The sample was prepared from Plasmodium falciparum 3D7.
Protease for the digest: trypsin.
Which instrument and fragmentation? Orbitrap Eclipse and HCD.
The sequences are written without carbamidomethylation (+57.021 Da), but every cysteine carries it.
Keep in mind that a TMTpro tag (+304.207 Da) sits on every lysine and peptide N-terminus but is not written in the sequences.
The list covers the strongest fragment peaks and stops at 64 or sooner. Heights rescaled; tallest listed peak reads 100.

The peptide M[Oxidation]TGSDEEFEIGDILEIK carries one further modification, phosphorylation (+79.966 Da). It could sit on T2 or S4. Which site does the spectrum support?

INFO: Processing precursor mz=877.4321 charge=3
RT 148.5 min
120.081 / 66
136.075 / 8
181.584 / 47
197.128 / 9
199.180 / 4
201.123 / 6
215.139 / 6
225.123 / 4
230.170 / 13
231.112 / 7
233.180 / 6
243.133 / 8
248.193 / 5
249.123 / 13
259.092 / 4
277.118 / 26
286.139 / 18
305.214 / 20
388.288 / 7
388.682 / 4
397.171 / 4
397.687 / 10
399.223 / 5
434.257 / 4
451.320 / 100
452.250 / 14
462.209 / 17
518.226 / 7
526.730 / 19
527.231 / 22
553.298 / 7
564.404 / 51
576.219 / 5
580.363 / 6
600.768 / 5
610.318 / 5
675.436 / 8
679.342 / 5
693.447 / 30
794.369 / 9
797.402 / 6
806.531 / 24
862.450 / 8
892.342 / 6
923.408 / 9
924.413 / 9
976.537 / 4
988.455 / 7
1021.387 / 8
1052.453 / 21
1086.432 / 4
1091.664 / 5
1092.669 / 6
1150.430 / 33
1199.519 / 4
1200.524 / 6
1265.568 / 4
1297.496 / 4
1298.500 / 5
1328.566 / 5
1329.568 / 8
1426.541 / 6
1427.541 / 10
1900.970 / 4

M[Oxidation]TGS[Phospho]DEEFEIGDILEIK, modified at S4. Agreement with b2 at 553.298 and b3 at 610.318 is found for S4 but not for T2.

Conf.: 99%
Ion assignments: 120.08: F immonium | 215.14: int EI-CO | 225.12: int EI-H2O | 243.13: int EI | 249.12: int EF-CO | 259.09: int EE | 277.12: int EF | 286.14: int IGD | 305.21: cleaved tag | 399.22: int IGDI | 451.32: y1 | 452.25: b1 | 553.30: b2 | 564.40: y2 | 610.32: b3 | 675.44: y3-H2O | 679.34: b4-H3PO4 | 693.45: y3 | 794.37: b5-H3PO4 | 806.53: y4 | 892.34: b5 | 923.41: b6-H3PO4 | 924.41: b6-H3PO4 13C | 1021.39: b6 | 1052.45: b7-H3PO4 | 1086.43: b7-CH4SO | 1091.66: y7 | 1092.67: y7 13C | 1150.43: b7 | 1199.52: b8-H3PO4 | 1297.50: b8 | 1298.50: b8 13C | 1328.57: b9-H3PO4 | 1426.54: b9 | 1427.54: b9 13C